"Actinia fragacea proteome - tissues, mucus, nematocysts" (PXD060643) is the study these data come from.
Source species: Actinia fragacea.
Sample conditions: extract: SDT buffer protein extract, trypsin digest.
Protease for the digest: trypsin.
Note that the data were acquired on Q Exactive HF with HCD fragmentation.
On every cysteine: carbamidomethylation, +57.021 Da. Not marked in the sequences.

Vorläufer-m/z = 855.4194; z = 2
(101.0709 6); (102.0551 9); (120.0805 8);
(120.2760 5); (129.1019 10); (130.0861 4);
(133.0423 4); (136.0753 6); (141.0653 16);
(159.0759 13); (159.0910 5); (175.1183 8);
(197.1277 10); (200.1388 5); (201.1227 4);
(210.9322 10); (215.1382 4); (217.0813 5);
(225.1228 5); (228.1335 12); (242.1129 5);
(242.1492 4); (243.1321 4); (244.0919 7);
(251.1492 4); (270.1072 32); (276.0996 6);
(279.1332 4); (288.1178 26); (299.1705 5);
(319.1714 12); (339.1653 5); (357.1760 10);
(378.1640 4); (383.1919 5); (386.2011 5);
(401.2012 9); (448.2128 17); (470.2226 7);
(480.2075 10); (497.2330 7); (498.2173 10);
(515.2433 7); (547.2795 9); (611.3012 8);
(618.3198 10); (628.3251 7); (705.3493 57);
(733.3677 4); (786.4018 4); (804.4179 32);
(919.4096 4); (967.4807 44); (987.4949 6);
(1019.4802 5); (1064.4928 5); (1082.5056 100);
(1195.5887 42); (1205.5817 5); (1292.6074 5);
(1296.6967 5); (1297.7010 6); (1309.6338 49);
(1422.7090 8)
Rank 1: GTELNIDYVSAVESGR
Est. probability: 99%
Mods: none
Molecular formula: C72H116N20O28
Calculated monoisotopic mass: 1708.8268 Da
Precursor error: -1.5 ppm
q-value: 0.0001
Protein match: Aminopeptidase W07G4.4 (LOC116302420, A0A6P8IMG4)
Location: 160-175
Neutral mass: 1708.824 Da
Peptide ends: one end was not made by the enzyme
Order taken from the database: G1-T2, S14-G15
Peaks accounted for:
  1082.5056 y10
  705.3493 y7
  1309.6338 y12
  967.4807 y9
  1195.5887 y11
  270.1072 b3-H2O
  804.4179 y8
  288.1178 b3
  448.2128 y4
  141.0653 b2-H2O
  159.0759 b2
  319.1714 y3
  228.1335 LN internal
  618.3198 y6
  498.2173 b5-NH3
  357.1760 ELN internal
  401.2012 b4
  102.0551 imm E
  547.2795 y5
  175.1183 y1
  1422.7090 y13
  611.3012 b6-NH3
  628.3251 b6
  515.2433 b5
  497.2330 b5-H2O
  136.0753 imm Y
  383.1919 b4-H2O
  200.1388 LN-CO internal
  1292.6074 y12-NH3
  1064.4928 y10-H2O
  339.1653 ELN-H2O internal
  217.0813 ES internal
  225.1228 EL-H2O internal
  215.1382 EL-CO internal
  243.1321 EL internal
  378.1640 DYV internal
  786.4018 y8-H2O